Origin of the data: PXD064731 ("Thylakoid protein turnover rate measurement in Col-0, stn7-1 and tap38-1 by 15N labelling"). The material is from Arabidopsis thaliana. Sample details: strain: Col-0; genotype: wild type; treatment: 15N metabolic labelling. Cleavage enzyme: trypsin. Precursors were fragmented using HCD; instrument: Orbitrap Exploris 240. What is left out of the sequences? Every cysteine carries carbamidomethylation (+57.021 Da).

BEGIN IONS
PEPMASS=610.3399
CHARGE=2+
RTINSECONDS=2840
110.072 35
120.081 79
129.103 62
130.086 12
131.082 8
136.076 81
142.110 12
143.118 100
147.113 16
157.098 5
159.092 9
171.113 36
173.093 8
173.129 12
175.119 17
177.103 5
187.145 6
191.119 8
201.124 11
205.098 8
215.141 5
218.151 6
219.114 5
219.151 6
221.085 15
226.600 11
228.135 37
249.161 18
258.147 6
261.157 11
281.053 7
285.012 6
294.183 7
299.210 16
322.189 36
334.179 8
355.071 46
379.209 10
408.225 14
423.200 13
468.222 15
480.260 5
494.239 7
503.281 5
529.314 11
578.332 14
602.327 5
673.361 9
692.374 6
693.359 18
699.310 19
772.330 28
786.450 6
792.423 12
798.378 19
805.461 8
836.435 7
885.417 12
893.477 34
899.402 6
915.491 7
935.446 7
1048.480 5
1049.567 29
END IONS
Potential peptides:
1. AVGVTVDGLFNK: 99%
Modifications: none | Monoisotopic mass: 1218.6608 Da | Precursor mass error: +3.6 ppm | Matched intensity: 43% | Cleavages seen: 9 of 11 | Stretches of unproven order: A1-V2, G8-L9
Ion assignments: y(1) 147.11, y(2) 261.16, y(3) 408.23, y(5) 578.33, y(6) 693.36, y(7) 792.42, y(8) 893.48, y(10) 1049.57, b(2) 171.11, b(3) 228.14, y(1)-H2O 129.10, y(1)-NH3 130.09, a(2) 143.12, GVT internal 258.15, immonium F 120.08